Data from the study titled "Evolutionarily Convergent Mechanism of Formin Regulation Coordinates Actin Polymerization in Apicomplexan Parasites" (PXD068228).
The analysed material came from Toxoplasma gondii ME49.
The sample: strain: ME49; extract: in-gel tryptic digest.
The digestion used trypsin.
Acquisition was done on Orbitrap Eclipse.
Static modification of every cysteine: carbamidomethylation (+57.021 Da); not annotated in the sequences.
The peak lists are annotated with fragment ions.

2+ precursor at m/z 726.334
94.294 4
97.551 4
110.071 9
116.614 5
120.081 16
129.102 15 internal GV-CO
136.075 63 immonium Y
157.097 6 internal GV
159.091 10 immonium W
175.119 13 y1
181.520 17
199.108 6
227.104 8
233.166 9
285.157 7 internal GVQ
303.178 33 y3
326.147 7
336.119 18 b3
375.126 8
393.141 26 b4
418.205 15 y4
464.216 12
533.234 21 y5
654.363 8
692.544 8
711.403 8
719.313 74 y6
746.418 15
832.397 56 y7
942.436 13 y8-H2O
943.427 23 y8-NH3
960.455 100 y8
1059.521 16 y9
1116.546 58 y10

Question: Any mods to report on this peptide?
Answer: No modifications to list.

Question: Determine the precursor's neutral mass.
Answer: Using (m/z − 1.00728) × 2, the mass is 1450.653 Da.

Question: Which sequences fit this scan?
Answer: DGYGVQIWDDGAR
Confidence in the match: very high, 99%